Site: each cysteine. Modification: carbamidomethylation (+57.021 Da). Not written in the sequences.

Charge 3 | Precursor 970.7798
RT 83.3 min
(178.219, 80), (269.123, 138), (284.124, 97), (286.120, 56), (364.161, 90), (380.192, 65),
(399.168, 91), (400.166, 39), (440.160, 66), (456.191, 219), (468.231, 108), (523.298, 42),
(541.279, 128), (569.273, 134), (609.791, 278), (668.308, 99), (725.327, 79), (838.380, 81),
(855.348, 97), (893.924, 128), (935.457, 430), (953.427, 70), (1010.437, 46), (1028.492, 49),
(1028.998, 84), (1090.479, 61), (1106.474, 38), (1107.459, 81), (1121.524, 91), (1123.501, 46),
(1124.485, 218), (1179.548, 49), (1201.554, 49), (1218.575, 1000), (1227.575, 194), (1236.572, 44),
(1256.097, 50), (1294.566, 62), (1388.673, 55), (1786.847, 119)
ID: NGPMGPPGM[+31.9898]PGVP[+15.9949]GPMGIPGEPGEEGRYK, 25%; NGPMGPPGM[+31.9898]PGVPGPM[+15.9949]GIPGEPGEEGRYK, 15%
The site of the modification is ambiguous.
What each peak is, assuming the first: 523.298 = y(4); 935.457 = y(8); 468.231 = y(8)++; 1121.524 = y(10) +GE; 1218.575 = y(11) +P; 609.791 = y(11)++; 1388.673 = y(13) +GI; 1786.847 = y(17); 893.924 = y(17)++; 1227.575 = y(24)++; 1256.097 = y(25)++ +G; 269.123 = b(3) +NGP; 400.166 = b(4) +M; 1124.485 = b(12); 1294.566 = b(14) +P[+15.9949]G; 1201.554 = y(11)-NH3; 440.160 = b(5)-NH3; 1106.474 = b(12)-H2O; 1107.459 = b(12)-NH3; 284.124 = int. PGE; 286.120 = int. GPM; 399.168 = int. P[+15.9949]GPM; 456.191 = int. P[+15.9949]GPMG; 569.273 = int. P[+15.9949]GPMGI

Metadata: Origin (species): Macaca mulatta. The proteins underwent trypsin digestion. Precursors were fragmented using HCD; instrument: Orbitrap Fusion Lumos.